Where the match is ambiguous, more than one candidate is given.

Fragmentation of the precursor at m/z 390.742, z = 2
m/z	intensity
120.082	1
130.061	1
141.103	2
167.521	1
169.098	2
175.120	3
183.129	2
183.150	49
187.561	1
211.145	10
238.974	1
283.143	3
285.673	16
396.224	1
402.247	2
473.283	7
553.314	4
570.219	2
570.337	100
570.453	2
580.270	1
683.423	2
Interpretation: PIPANLR
Conf.: 0.99
PTMs: none
Monoisotopic mass: 779.4654 Da
Matched intensity: 94%
Cleavages seen: 5 of 6
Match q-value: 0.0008
Annotated peaks:
- 141.103: internal-PA-CO
- 169.098: internal-PA
- 175.120: y1
- 183.150: a2
- 211.145: b2
- 283.143: internal-PAN
- 285.673: y5++
- 396.224: internal-IPAN
- 402.247: y3
- 473.283: y4
- 553.314: y5-NH3
- 570.337: y5
- 683.423: y6

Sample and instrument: The analysed material came from Desulfofundulus sp. TPOSR. Conditions of this sample: strain: TPOSR (DSM 110707); genome: GCF_011393055.1; material: cells; treatment: lactate (20 mM) as electron donor; time: mid-exponential phase. Protease used: trypsin. These are HCD spectra acquired on Orbitrap Exploris 480.